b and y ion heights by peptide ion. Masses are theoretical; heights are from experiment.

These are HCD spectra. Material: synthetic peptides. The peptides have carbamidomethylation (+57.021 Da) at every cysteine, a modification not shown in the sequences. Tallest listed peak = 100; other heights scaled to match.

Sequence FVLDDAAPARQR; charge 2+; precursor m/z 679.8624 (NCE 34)
175.119 67 y1
247.144 37 b2
303.178 8 y2
349.706 11 y6++
385.225 100 y7++
442.738 79 y8++
500.252 9 y9++
556.794 18 y10++
606.328 12 y11++
627.369 16 y5
661.319 16 b6
769.443 10 y7
884.470 9 y8
1112.581 9 y10

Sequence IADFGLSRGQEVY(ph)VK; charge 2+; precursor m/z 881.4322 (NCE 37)
147.113 67 y1
185.128 35 b2
246.181 48 y2
300.155 62 b3
447.224 2 b4
489.211 96 y3
504.245 15 b5
523.275 7 b10++
573.271 5 y9++
587.796 21 b11++
588.279 32 y4
617.329 4 b6
629.813 2 y10++
637.330 6 b12++
658.324 8 y11++
717.322 5 y5
731.858 48 y12++
758.845 2 b13++
789.372 13 y13++
824.890 16 y14++
860.462 15 b8
902.402 13 y7
917.484 8 b9
1045.542 23 b10
1058.503 6 y8
1145.535 16 y9
1174.585 100 b11
1258.619 4 y10
1273.654 45 b12
1315.641 19 y11
1462.709 8 y12
1516.683 16 b13
1577.736 6 y13
1648.773 3 y14

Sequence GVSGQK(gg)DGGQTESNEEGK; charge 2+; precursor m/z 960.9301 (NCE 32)
204.134 38 y2
333.177 36 y3
462.219 26 y4
663.294 94 y6
671.347 17 b6
746.829 22 y13++
786.374 25 b7
792.337 35 y7
839.369 20 y15++
882.885 40 y16++
893.385 47 y8
1078.465 22 y10
1135.486 87 y11
1250.513 100 y12
1492.651 26 y13

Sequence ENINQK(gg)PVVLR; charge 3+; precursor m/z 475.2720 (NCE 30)
175.119 6 y1
244.093 6 b2
288.203 3 y2
292.200 12 y5++
357.177 2 b3
387.271 11 y3
413.269 5 y6++
471.220 2 b4
486.340 10 y4
534.320 2 y8++
583.393 100 y5
599.278 4 b5
825.531 2 y6

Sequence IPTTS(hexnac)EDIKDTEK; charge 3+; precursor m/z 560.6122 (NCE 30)
147.113 88 y1
211.144 65 b2
312.192 22 b3
367.208 51 y6++
377.203 71 y3
413.239 16 b4
492.230 65 y4
620.325 63 y5
733.409 51 y6
848.436 60 y7
977.479 59 y8
1267.590 100 y9

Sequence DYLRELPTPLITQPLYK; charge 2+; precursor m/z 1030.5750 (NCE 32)
147.113 13 y1
279.098 4 b2
310.176 56 y2
423.260 3 y3
494.759 3 b8++
520.313 100 y4
543.285 4 b9++
548.283 5 b4
599.827 15 b10++
648.372 5 y5
656.369 6 b11++
677.325 7 b5
706.893 9 b12++
749.419 15 y6
770.922 2 b13++
790.409 23 b6
819.448 4 b14++
862.503 5 y7
887.462 2 b7
973.062 10 y16++
988.510 37 b8
1072.640 7 y9
1198.647 31 b10
1270.741 9 y11
1311.731 20 b11
1383.825 1 y12
1412.778 13 b12
1512.867 24 y13
1540.837 36 b13
1750.974 6 b15
1914.037 2 b16

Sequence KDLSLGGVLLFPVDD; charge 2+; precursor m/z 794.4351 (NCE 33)
134.045 2 y1
249.072 14 y2
348.140 6 y3
357.213 4 b3
442.266 2 b9++
444.245 2 b4
445.193 100 y4
498.808 2 b10++
557.329 4 b5
572.342 1 b11++
592.261 22 y5
614.351 2 b6
620.869 1 b12++
671.372 3 b7
770.441 12 b8
883.525 15 b9
917.498 2 y8
996.609 21 b10
1143.677 30 b11

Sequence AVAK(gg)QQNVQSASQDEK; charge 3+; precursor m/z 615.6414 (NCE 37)
147.113 11 y1
171.113 63 b2
242.150 9 b3
276.155 29 y2
391.182 30 y3
427.728 3 b7++
477.262 2 b8++
484.288 5 b4
519.241 15 y4
541.291 2 b9++
606.273 58 y5
612.346 5 b5
677.310 33 y6
740.405 8 b6
764.342 100 y7
854.448 9 b7
892.401 39 y8
991.469 15 y9
1105.512 11 y10
1233.571 5 y11
1361.629 5 y12

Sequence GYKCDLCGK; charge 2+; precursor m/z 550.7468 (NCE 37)
147.113 14 y1
204.134 39 y2
221.092 6 b2
349.187 2 b3
364.165 67 y3
440.704 34 y7++
477.249 37 y4
509.218 7 b4
522.236 5 y8++
592.276 29 y5
624.245 7 b5
737.329 5 b6
752.307 100 y6
880.402 34 y7
897.359 1 b7

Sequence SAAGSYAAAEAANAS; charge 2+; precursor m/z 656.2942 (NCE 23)
106.050 23 y1
159.076 91 b2
177.087 100 y2
230.114 61 b3
287.135 33 b4
291.130 58 y3
362.167 27 y4
374.167 58 b5
433.204 42 y5
537.230 39 b6
562.247 48 y6
608.267 66 b7
633.284 64 y7
679.305 75 b8
704.321 31 y8
750.342 48 b9
775.358 23 y9
879.384 83 b10
938.421 14 y10
950.421 72 b11
1021.458 81 b12
1082.475 8 y12
1135.501 53 b13

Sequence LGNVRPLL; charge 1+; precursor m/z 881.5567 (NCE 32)
171.113 5 b2
285.156 41 b3
342.239 31 y3
384.224 17 b4
498.340 7 y4
540.325 99 b5
597.408 6 y5
750.462 13 b7
768.473 100 y7

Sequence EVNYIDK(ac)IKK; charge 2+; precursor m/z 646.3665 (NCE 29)
147.113 49 y1
229.118 42 b2
275.208 30 y2
343.161 40 b3
388.292 10 y3
475.289 11 y7++
506.225 18 b4
532.311 71 y8++
558.397 26 y4
581.845 23 y9++
673.424 91 y5
786.508 88 y6
949.572 53 y7
1063.615 100 y8

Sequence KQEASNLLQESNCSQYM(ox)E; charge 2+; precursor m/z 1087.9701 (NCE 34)
148.060 2 y1
257.161 9 b2
295.096 100 y2
386.203 18 b3
457.241 14 b4
458.159 59 y3
544.273 9 b5
571.296 2 b10++
586.218 6 y4
658.315 11 b6
671.833 2 b12++
673.250 7 y5
751.849 4 b13++
771.400 26 b7
795.365 1 b14++
833.280 4 y6
884.484 29 b8
940.926 2 b16++
947.323 2 y7
1012.542 14 b9
1034.355 1 y8
1141.585 9 b10
1228.617 3 b11
1342.660 2 b12

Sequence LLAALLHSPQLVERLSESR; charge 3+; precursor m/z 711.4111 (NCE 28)
175.119 7 y1
227.175 15 b2
262.151 9 y2
298.213 12 b3
369.250 20 b4
482.334 18 b5
595.418 4 b6
657.362 16 y11++
700.878 43 y12++
732.477 5 b7
769.408 100 y13++
825.950 62 y14++
882.492 29 y15++
918.010 19 y16++
936.041 17 b17++
953.529 55 y17++